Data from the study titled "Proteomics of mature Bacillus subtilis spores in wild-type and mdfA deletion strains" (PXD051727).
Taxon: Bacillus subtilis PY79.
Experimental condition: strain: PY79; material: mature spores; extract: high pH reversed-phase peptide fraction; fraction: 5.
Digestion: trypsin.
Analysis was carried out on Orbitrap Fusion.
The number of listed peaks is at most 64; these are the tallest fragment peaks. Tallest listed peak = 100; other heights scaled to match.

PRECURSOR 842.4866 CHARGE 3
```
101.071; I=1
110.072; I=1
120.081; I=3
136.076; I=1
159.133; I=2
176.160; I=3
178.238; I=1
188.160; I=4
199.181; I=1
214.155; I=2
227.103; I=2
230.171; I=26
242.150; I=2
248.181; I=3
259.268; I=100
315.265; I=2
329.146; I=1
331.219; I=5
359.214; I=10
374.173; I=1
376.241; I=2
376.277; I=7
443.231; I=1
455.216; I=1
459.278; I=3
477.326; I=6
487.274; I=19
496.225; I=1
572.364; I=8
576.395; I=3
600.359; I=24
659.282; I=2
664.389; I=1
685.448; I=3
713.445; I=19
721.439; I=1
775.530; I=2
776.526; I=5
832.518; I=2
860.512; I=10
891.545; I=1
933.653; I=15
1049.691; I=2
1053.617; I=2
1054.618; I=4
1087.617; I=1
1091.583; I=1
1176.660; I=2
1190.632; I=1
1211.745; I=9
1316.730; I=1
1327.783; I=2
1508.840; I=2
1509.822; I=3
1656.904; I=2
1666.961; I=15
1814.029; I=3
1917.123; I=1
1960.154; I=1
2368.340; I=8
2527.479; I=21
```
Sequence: [TMT6plex]-EQLIFPEIDYDK[TMT6plex]VTK[TMT6plex] - near certain
Mods: a TMT 6/10/11-plex tag on the N-terminus, a TMT 6/10/11-plex tag on K12 and a TMT 6/10/11-plex tag on K15
Calculated monoisotopic mass: 2524.4397 Da
Error: -0.7 ppm
Matched intensity: 45%
Bonds covered: 10 of 14
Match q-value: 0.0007
Species: Bacillus subtilis
Precursor neutral mass: 2524.438 Da
Stretches of unproven order: P6-D9, Y10-D11
Marked peaks: 101.071 Q immonium; 120.081 F immonium; 136.076 Y immonium; 230.171 whole tag; 331.219 a1; 359.214 b1; 374.173 internal FPE; 376.277 y1; 455.216 internal PEID; 459.278 a2; 477.326 y2; 487.274 b2; 572.364 a3; 576.395 y3; 600.359 b3; 685.448 a4; 713.445 b4; 832.518 a5; 860.512 b5; 933.653 y4; 1211.745 y6